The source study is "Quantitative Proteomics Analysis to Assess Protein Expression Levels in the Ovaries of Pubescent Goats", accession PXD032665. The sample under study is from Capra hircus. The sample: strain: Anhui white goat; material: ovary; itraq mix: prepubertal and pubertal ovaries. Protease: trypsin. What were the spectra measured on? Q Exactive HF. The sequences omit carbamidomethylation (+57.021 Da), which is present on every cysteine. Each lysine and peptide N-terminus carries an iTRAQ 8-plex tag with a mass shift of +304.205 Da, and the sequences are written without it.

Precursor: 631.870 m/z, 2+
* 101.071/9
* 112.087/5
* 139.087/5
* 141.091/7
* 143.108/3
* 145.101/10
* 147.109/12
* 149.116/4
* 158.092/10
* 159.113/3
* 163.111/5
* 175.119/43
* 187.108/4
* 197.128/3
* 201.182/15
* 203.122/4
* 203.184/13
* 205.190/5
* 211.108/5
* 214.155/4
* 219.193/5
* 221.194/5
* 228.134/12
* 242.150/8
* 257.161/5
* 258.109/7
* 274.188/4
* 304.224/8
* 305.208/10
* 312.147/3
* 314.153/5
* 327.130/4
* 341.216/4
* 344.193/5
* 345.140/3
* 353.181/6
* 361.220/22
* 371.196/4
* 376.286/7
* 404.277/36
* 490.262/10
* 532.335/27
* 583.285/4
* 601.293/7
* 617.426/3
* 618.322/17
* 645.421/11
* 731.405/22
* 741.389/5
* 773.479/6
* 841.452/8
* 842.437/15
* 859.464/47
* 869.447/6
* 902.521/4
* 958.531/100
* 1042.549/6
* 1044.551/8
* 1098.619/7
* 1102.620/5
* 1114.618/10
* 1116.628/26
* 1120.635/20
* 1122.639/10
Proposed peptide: VQIQESVR (high, 99%)
Modifications: only the fixed ones | Elemental formula: C47[13C]7H95N16[15N]O17 | Monoisotopic mass: 1261.7297 Da | Bonds covered: 7 of 7 | Measured neutral mass: 1261.725 Da
Matched peaks:
101.071,Imm-Q
112.087,Imm-R-NH3
158.092,y(1)-NH3
159.113,int. SV-CO
175.119,y(1)
187.108,int. SV
214.155,int. QI-CO
242.150,int. QI
257.161,y(2)-NH3
258.109,int. QE
274.188,y(2)
327.130,int. QES-H2O
344.193,y(3)-NH3
345.140,int. QES
361.220,y(3)
376.286,a(1)
404.277,b(1)
490.262,y(4)
532.335,b(2)
601.293,y(5)-NH3
617.426,a(3)
618.322,y(5)
645.421,b(3)
731.405,y(6)
773.479,b(4)
841.452,y(7)-H2O
842.437,y(7)-NH3
859.464,y(7)
902.521,b(5)